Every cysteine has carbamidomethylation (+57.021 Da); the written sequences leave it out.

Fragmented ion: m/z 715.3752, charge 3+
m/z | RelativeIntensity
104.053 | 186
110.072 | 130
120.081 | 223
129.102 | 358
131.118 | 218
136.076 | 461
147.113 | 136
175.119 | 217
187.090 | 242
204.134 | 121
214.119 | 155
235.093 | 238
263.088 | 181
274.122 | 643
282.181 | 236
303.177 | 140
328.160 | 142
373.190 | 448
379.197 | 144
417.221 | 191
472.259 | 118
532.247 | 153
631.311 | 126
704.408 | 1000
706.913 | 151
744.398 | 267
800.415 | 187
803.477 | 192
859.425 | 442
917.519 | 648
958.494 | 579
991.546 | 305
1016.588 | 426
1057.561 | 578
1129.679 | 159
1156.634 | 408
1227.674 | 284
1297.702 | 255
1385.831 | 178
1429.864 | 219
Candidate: MMASLAELGIQAKPVDAVDGK
How sure: very likely, 90%
Mods: none; Calculated mass: 2143.1017 Da; Bonds covered: 5 of 20; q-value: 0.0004; Source protein: Glycosyl transferase family 25 domain-containing protein (NEMVEDRAFT_v1g229027, A7RYV3); Residues: 347-367; Stretches of unproven order: A3-L8, G9-K13, P14-D19
Explained peaks: 147.113 [y1 +K], 204.134 [y2 +G], 800.415 [y8], 1297.702 [y13], 263.088 [b2 +MM], 129.102 [y1-H2O], 235.093 [a2], 104.053 [M immonium]

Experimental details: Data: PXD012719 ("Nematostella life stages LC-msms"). Organism of origin: Nematostella vectensis. The sample was digested using trypsin. Mass spectrometer: Q Exactive. Processing: isotope clusters collapsed and converted to charge 1; other peaks left as measured.